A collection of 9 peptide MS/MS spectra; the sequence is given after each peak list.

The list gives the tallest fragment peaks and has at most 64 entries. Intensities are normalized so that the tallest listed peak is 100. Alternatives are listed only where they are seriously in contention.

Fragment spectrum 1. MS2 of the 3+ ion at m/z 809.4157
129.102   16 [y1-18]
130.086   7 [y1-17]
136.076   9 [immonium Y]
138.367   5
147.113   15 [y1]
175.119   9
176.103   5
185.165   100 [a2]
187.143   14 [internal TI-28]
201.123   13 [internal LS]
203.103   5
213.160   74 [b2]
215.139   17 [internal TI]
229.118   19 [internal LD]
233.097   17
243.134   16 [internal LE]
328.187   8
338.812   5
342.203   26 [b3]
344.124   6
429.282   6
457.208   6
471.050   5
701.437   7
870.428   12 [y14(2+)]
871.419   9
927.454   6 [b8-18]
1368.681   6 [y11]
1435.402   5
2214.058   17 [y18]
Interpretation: VLEMTIEELDLSVRSYNC[+71.0371]LK, very likely, 90%
Precursor neutral mass: 2425.225 Da

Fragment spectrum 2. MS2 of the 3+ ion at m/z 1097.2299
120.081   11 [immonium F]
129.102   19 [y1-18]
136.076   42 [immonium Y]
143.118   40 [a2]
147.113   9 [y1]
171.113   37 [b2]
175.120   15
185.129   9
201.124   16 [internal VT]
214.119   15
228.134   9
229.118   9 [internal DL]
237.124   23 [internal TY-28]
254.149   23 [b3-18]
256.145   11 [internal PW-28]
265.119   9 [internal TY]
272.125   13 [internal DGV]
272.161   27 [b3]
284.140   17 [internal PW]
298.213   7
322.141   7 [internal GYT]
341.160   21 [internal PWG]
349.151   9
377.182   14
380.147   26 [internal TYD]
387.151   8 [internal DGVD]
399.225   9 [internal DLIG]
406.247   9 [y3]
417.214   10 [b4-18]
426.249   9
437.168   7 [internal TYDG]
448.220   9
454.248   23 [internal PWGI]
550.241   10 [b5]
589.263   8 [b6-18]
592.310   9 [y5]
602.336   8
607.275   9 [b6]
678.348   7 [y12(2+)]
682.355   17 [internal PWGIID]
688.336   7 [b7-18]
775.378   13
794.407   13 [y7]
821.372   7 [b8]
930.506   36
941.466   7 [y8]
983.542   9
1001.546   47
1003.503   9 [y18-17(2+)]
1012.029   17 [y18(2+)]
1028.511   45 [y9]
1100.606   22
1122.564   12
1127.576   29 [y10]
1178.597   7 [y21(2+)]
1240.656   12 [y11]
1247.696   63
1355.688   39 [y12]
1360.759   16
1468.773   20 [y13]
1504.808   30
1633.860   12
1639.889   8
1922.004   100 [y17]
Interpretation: AVTYDGVDLIGYTPWGIIDIVSFTTGEMKK, near certain, 99%
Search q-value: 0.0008; Precursor neutral mass: 3288.668 Da; Order taken from the database: A1-V2, Y4-D5, V7-D8, I10-Y12, P14-I17, G26-E27, M28-K29

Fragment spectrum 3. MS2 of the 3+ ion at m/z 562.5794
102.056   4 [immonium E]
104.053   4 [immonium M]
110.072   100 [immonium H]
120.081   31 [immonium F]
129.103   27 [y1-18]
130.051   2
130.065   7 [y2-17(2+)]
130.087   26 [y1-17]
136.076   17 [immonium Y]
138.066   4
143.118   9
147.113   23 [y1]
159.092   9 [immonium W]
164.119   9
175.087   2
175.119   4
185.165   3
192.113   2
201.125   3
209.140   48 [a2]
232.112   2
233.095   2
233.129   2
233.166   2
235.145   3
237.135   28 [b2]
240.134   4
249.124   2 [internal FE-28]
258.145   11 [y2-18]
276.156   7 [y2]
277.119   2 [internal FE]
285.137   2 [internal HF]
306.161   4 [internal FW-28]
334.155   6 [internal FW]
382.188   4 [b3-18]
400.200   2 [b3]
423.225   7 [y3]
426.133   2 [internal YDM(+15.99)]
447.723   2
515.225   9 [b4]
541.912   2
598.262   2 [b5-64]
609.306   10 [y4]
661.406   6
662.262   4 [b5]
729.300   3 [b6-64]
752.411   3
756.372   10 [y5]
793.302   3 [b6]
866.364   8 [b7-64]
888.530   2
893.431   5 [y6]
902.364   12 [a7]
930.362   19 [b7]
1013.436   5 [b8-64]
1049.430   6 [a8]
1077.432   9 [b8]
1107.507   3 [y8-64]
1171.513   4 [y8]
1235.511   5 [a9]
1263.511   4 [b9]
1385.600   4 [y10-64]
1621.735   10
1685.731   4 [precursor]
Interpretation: HVYDM(+15.99)MHFWFEK, very likely, 95% or HVYDMM(+15.99)HFWFEK, long shot, 5%
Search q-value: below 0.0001; Precursor neutral mass: 1684.716 Da; Order taken from the database: H1-V2

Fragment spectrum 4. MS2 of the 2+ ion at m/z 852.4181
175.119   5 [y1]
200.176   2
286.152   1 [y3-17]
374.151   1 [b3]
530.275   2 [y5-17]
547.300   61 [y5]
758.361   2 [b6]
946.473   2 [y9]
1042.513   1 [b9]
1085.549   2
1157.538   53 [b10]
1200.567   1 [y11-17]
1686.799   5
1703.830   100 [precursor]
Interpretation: MNQLRDNGIDPFGAR, very likely, 90%
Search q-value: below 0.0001; Precursor neutral mass: 1702.822 Da; Order taken from the database: M1-Q3, L4-D6, N7-I9, P11-A14

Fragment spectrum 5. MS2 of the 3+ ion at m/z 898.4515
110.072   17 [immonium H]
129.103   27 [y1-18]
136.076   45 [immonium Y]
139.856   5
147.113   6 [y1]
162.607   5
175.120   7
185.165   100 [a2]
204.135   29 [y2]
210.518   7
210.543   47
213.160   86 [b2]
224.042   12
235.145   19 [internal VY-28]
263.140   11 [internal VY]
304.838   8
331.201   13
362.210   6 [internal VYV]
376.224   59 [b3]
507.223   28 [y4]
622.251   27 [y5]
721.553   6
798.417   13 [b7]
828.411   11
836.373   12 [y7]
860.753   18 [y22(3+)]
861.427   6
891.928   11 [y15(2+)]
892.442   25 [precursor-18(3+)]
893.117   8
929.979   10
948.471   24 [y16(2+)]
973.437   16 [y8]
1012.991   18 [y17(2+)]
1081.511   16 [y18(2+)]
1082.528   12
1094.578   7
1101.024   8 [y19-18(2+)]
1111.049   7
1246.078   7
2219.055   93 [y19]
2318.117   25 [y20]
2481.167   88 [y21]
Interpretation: IVYVGHELPNRAEEIHTIDC[+71.0371]EGK, very likely, 90%
Precursor neutral mass: 2692.333 Da

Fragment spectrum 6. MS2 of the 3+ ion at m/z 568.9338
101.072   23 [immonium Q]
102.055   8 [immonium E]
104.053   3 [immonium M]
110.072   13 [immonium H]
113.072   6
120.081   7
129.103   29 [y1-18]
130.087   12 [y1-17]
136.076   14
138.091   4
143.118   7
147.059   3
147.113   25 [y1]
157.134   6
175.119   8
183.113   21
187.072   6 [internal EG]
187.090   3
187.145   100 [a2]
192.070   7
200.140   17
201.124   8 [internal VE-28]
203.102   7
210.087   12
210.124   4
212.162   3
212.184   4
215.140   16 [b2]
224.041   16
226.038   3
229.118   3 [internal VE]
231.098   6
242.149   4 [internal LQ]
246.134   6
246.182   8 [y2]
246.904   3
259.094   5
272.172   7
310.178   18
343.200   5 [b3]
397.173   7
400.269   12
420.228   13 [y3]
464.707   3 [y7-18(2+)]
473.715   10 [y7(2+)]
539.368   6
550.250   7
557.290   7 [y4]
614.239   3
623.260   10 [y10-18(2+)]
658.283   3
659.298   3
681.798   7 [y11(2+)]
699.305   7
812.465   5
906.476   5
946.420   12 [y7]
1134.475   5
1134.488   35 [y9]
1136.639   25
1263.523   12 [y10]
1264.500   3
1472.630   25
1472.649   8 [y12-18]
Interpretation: TLQVEGMSC[+71.0371]QHC[+71.0371]VK, very likely, 90%
Precursor neutral mass: 1703.780 Da

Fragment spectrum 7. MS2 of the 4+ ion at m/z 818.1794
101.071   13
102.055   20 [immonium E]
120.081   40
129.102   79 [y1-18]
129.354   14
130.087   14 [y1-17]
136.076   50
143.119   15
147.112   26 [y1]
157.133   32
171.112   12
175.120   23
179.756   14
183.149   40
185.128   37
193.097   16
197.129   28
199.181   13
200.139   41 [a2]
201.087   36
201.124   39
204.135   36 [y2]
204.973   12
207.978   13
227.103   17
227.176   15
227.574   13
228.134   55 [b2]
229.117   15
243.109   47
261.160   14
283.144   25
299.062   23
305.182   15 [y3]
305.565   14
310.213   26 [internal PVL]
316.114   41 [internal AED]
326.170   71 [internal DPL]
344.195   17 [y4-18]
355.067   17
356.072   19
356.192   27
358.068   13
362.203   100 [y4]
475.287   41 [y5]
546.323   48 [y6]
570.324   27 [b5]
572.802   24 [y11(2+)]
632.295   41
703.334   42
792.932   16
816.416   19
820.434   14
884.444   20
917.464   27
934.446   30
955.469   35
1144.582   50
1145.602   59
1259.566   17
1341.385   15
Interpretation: NLDKVISEETKMPVLIAEDPLDC[+71.0371]VAIGTGK, very likely, 90%
Precursor neutral mass: 3268.688 Da

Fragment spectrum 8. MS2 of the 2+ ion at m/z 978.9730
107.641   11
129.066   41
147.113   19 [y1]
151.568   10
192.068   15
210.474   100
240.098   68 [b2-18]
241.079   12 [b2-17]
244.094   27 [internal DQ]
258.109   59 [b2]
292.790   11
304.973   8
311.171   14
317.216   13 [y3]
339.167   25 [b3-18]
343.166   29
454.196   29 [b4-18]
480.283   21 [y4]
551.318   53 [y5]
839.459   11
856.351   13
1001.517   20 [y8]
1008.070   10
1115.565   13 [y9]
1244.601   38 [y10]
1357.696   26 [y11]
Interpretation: EQVDQLENYC[+71.0371]IAYGIK, very likely, 90%
Precursor neutral mass: 1955.931 Da

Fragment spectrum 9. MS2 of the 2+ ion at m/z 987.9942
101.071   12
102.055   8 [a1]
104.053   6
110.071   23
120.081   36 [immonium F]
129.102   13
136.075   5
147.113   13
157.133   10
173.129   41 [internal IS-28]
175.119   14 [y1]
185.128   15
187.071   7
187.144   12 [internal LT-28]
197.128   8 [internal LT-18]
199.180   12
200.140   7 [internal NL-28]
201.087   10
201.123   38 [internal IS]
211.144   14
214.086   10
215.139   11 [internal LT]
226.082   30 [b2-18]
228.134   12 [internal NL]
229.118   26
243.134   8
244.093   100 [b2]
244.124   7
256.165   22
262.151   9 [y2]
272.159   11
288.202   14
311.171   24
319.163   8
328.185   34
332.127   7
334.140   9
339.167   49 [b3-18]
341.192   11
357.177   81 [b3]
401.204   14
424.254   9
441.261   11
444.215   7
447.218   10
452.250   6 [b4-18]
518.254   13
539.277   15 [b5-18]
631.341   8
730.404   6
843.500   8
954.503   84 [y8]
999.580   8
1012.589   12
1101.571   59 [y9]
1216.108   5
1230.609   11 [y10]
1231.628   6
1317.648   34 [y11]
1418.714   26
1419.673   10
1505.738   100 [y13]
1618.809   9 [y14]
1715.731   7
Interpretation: ENLISTSEFPFFSLTSR, near certain, 99%
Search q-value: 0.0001; Precursor neutral mass: 1973.974 Da; Order taken from the database: E1-N2, S5-T6, P10-T15

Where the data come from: In terms of species, the sample is from Bacillus subtilis subsp. subtilis str. 168. The protease here was trypsin. Spectrometer: Q Exactive.